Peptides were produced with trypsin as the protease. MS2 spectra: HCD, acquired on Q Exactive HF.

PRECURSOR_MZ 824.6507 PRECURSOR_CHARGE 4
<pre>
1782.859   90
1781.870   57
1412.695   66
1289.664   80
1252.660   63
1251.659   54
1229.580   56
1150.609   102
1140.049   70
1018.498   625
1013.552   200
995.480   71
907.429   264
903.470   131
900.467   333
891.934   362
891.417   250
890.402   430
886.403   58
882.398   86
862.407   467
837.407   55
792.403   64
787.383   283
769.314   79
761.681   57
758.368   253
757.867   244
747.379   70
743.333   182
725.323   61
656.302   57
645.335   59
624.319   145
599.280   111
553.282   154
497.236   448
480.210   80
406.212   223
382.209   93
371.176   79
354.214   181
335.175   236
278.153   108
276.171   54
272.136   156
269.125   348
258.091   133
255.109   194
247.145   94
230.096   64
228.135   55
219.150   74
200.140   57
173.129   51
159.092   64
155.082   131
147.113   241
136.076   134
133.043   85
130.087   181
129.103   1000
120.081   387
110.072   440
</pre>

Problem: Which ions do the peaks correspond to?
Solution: 110.072 immonium H, 120.081 immonium F, 129.103 y1-H2O, 130.087 y1-NH3, 133.043 immonium C(cam), 136.076 immonium Y, 147.113 y1, 155.082 internal PG, 200.140 internal NI-CO, 228.135 internal NI, 230.096 internal PC(+57.02)-CO, 255.109 b2-NH3, 258.091 internal PC(+57.02), 269.125 internal PGN, 272.136 b2, 276.171 internal FK, 278.153 y2, 335.175 y3, 371.176 internal PC(+57.02)L, 382.209 internal PGNI, 406.212 y4, 497.236 internal PGNID, 553.282 y5, 599.280 b5, 624.319 y6, 656.302 b6, 725.323 b7-H2O, 743.333 b7, 757.867 b14++, 758.368 b14++ iso1, 761.681 b20+++, 769.314 internal PC(+57.02)LC(+57.02)TH, 787.383 y7, 862.407 a8, 886.403 b16++, 890.402 b8, 900.467 y8, 1013.552 y9, 1018.498 b9, 1150.609 y10, 1251.659 y11, 1252.660 y11 iso1, 1781.870 y15, 1782.859 y15 iso1

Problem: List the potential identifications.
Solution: DRPTEGSFKPGNIDPC(+57.02)LC(+57.02)THLIYAFAGMK
Certainty: 99%

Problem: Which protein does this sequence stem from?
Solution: Chitinase-like protein 4 (Chil4, Q91Z98), residues 34 to 62.

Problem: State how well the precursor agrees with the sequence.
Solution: Error +3.4 ppm vs. calculated m/z 824.6479.

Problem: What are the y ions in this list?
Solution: y1, y2, y3, y4, y5, y6, y7, y8, y9, y10, y11 and y15.

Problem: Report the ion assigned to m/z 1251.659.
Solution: The signal at m/z 1251.659 is annotated y11: the last 11 residues (THLIYAFAGMK), charge 1+.